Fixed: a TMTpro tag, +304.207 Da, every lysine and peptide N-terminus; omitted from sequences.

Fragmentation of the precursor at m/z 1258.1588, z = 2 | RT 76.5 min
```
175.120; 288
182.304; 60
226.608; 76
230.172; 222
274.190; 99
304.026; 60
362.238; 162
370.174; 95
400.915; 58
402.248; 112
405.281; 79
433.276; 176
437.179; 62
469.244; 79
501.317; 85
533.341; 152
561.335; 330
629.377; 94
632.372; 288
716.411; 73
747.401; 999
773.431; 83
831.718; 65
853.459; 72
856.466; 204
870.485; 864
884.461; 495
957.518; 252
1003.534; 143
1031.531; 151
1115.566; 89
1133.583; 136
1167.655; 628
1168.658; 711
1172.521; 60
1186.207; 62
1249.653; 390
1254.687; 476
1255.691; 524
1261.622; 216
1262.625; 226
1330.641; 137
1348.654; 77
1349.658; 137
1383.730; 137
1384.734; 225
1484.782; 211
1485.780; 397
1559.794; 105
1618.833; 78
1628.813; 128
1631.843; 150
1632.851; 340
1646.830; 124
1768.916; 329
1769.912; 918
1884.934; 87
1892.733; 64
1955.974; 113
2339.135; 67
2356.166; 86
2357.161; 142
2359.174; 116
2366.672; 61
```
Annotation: 747.401 [b5] | 870.485 [y8] | 1168.658 [y11 isotope] | 1167.655 [y11] | 1255.691 [y12 isotope] | 884.461 [b6] | 1254.687 [y12] | 561.335 [b3] | 1768.916 [y16] | 632.372 [b4] | 175.120 [y1] | 957.518 [y9] | 1262.625 [b9 isotope] | 1384.734 [y13 isotope] | 1261.622 [b9] | 1484.782 [y14] | 856.466 [a6] | 433.276 [b2] | 362.238 [b1] | 533.341 [a3] | 1031.531 [b7] | 1631.843 [y15] | 1003.534 [a7] | 1383.730 [y13] | 1330.641 [b10-H2O] | 402.248 [y3] | 274.190 [y2] | 370.174 [PGSQ internal] | 629.377 [y5] | 501.317 [y4] | 773.431 [y7] | 405.281 [a2] | 469.244 [PGSQV internal] | 1348.654 [b10] | 716.411 [y6] | 853.459 [y8-NH3]
ID: GAQADHFTESPLSPGSQVQVR
Probability correct: 99%
Mods: only the fixed ones
Monoisotopic mass: 2514.2788 Da
Precursor mass error: +9.7 ppm
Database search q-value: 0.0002
Neutral mass: 2514.303 Da
Residues the ladder does not order: P11-L12

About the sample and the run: In terms of species, the sample is from Mus musculus. The sample: run type: fraction series; material: cerebellum; fraction: 54. The sample was digested using trypsin. Spectra were recorded on Orbitrap Exploris 480 using HCD fragmentation.